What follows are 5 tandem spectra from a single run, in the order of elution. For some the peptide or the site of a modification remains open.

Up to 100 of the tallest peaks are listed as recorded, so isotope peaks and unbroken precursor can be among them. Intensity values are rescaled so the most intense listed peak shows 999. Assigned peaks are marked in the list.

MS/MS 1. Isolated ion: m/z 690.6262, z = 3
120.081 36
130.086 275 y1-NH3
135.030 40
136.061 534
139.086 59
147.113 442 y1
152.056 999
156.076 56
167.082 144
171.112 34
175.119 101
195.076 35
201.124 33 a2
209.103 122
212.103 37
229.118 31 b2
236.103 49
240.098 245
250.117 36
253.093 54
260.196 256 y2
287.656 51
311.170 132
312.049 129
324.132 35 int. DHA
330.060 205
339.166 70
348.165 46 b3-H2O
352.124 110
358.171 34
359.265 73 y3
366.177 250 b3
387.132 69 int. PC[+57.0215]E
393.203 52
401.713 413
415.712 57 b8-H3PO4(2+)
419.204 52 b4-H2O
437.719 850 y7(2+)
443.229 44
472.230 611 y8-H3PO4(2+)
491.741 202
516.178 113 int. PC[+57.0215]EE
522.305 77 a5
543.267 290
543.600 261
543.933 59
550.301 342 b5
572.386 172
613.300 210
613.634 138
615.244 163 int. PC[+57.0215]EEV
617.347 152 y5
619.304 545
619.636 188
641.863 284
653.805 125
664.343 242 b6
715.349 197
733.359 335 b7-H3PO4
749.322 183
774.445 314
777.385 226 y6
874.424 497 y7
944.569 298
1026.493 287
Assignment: LDHALNS[+79.9663]PTS[+79.9663]PC[+57.0215]EEVIK
Probability correct: 0.90
Next best: LDHALNS[+79.9663]PT[+79.9663]SPC[+57.0215]EEVIK - 0.05
These differ only in where the modification sits.
Formula: C81H134N22O35P2S; Calculated mass: 2068.8578 Da; Order not shown by the fragments: L1-D2, A4-L5, S7-S10

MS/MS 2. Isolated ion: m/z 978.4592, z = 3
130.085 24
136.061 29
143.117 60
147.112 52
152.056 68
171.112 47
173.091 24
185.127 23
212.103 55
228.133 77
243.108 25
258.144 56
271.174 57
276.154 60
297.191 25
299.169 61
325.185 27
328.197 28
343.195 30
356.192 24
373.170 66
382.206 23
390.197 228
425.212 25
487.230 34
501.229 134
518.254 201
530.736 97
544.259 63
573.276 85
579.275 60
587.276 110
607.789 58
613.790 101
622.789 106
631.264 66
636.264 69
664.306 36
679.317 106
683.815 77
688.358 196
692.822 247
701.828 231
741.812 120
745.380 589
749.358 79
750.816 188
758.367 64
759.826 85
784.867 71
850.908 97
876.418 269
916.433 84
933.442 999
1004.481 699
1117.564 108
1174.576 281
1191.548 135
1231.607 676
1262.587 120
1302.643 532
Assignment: not identified

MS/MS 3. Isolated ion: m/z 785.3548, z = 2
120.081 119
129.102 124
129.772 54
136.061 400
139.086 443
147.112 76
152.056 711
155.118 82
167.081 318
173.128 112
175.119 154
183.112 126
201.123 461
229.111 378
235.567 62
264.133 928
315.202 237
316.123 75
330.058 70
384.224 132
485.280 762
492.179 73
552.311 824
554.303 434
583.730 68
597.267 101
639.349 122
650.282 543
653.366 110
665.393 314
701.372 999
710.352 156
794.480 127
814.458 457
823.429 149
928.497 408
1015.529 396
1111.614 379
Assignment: no peptide assigned

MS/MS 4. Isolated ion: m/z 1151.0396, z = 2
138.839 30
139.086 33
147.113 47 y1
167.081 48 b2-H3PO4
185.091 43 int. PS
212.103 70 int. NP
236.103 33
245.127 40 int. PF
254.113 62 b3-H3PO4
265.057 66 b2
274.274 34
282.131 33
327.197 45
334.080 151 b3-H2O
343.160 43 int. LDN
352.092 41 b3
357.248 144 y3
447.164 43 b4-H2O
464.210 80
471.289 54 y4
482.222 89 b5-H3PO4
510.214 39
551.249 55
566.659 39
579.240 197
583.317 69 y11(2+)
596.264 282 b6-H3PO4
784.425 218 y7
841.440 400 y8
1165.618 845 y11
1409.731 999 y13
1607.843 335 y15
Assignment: S[+79.9663]PSLDNPTPFPNLGPSENPLK
Probability correct: 0.95
Formula: C99H154N25O36P; Calculated mass: 2300.0726 Da; Order not shown by the fragments: S1-P2, L4-N6, P7-T8, P9-F10, P11-L13, P15-E17, P19-L20

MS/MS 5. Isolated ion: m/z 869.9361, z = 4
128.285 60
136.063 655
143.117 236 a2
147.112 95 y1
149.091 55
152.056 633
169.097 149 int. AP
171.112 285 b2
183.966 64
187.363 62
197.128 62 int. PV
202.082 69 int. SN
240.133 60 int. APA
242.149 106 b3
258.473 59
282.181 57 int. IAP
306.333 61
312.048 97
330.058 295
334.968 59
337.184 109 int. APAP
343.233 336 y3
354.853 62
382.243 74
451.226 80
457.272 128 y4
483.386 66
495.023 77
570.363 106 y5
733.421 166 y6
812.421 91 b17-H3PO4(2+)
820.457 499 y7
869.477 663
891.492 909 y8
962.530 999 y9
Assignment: GIAPAPALSVS[+79.9663]PQNNHSPDPGLSNLAASYLNPVK
Probability correct: 0.40
Next best: GIAPAPALSVSPQNNHS[+79.9663]PDPGLSNLAASYLNPVK - 0.25; GIAPAPALS[+79.9663]VSPQNNHSPDPGLSNLAASYLNPVK - 0.10; GIAPAPALSVSPQNNHSPDPGLS[+79.9663]NLAASYLNPVK - 0.10
These differ only in where the modification sits.

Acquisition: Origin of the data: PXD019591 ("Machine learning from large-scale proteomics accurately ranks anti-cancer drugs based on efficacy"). Sample species: Homo sapiens. Conditions of this sample: material: cancer cell line. Digestion enzyme: trypsin. Acquisition was done on Q Exactive Plus.